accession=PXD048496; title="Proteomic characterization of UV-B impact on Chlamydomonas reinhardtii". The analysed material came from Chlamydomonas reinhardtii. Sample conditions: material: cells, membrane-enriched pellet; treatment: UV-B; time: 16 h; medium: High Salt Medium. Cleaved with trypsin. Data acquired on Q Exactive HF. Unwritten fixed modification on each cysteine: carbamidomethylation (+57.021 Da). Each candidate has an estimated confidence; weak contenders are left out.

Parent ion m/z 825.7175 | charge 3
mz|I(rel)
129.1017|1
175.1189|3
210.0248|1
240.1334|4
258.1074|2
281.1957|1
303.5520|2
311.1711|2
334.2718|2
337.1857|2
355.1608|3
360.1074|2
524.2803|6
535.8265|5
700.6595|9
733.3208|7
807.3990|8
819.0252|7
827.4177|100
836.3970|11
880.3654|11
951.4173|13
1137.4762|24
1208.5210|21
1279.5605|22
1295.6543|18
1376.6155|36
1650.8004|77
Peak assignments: y1 = 175.1189, int AAP = 240.1334, int AAD = 258.1074, b4 = 311.1711, int PAAD = 355.1608, b7 = 524.2803, y7 = 836.3970, y8 = 951.4173, y10 = 1137.4762, y11 = 1208.5210, y12 = 1279.5605, y13 = 1376.6155
Ranked matches: {"AAAPAAAATSSASAPAADADNDDAFVR": "very likely, 90%"}
Cleavages seen: 9 of 26; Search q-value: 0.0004; From protein: Uncharacterized protein (CHLRE_06g260850v5, A8HXG8); Location: 822-848; Precursor neutral mass: 2474.131 Da